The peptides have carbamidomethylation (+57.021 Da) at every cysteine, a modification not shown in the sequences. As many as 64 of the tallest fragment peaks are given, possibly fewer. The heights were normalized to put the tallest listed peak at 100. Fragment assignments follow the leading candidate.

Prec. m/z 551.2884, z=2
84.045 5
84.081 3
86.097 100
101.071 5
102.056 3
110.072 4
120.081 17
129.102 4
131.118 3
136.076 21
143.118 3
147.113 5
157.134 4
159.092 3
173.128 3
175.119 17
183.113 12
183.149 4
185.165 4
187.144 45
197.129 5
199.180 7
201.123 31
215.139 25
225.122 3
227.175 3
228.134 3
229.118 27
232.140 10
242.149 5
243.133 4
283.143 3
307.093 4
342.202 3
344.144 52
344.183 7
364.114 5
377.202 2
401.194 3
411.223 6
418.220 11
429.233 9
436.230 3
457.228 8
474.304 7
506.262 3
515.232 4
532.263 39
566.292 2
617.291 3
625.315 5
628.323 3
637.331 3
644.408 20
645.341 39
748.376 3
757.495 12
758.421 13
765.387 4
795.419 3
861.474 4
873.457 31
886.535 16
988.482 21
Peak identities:
175.12 → y(1) +R
232.14 → y(2) +G
418.22 → y(3) +W
532.26 → y(4) +N
645.34 → y(5) +L
873.46 → y(7) +DL
988.48 → y(8) +D
229.12 → b(2) +LD
344.14 → b(3) +D
457.23 → b(4) +L
401.19 → y(3)-17
515.23 → y(4)-17
628.32 → y(5)-17
201.12 → a(2)
429.23 → a(4)
199.18 → int(LL-28)
227.18 → int(LL)
228.13 → int(LN)
342.20 → int(DLL)
86.10 → Imm-L/I
159.09 → Imm-W
What it could be: {"LDDLLNWGR": 0.98}
Bond coverage: 8 of 8
Neutral mass: 1100.562 Da
Stretches of unproven order: none
Likely co-fragmented peptide: TLELGISVLR (2+, m/z 550.84): b(2) 215.14, b(3) 344.18, y(4) 474.30, y(6) 644.41, y(7) 757.50, y(8) 886.54

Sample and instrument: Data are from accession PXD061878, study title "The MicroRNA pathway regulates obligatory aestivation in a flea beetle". Organism(s): Psylliodes chrysocephalus. The sample: material: whole body, adult females (pool of 4). Proteolysis: trypsin. Spectra from Q Exactive, fragmentation method HCD.